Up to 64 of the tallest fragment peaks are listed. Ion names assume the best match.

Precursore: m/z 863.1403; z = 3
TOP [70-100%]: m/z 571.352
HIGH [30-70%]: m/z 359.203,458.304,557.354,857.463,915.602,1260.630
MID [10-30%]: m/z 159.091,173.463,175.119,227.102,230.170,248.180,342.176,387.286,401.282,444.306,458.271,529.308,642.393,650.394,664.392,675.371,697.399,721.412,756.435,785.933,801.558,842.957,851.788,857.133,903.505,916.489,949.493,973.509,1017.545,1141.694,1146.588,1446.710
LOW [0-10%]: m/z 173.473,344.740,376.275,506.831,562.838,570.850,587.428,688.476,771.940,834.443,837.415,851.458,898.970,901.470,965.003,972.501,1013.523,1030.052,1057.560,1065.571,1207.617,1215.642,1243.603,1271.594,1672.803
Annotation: 571.352 b6^2 | 359.203 y3 | 458.304 b4^2 | 915.602 b4 | 857.463 parent-17^3 | 1260.630 y11 | 721.412 b8^2 | 664.392 b7^2 | 842.957 b10^2 | 1017.545 y9 | 756.435 y7 | 529.308 y5 | 903.505 y8 | 785.933 b9^2 | 973.509 b12^2 | 1141.694 b6 | 1446.710 y12 | 230.170 tag ion | 916.489 b11^2 | 1146.588 y10 | 401.282 b3^2 | 642.393 y6 | 159.091 immonium W | 458.271 y4 | 227.102 internal PE | 175.119 y1 | 857.133 parent-18^3 | 801.558 b3 | 342.176 y3-17 | 965.003 b12-17^2 | 834.443 b10-17^2 | 1030.052 b13^2 | 587.428 b1 | 344.740 b2^2 | 688.476 b2 | 1065.571 b14^2 | 562.838 b6-17^2 | 1672.803 y14 | 506.831 b5^2 | 1243.603 y11-17
Proposed sequence: (+229.16)-K(+229.16)TLNPEWNENFNIAVPSR [confident]
Modified residues: a TMT 6/10/11-plex tag on the N-terminus and a TMT 6/10/11-plex tag on K1; Source protein: Putative lipid-binding protein (CTHT_0056130, G0SC68); Taxon: Chaetomium thermophilum; Measured neutral mass: 2586.399 Da; Stretches of unproven order: P16-S17

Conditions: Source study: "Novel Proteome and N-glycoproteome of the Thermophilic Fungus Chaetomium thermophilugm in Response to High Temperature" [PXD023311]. This one is from Thermochaetoides thermophila. Sample conditions: strain: CGMCC 3.17990; material: mycelium; medium: CCM medium; time: 3 days growth; temperature: 30, 50 and 55 °C mixed in one TMT set; fraction: 15. Protease: trypsin. Acquisition details: instrument Q Exactive Plus, fragmentation HCD.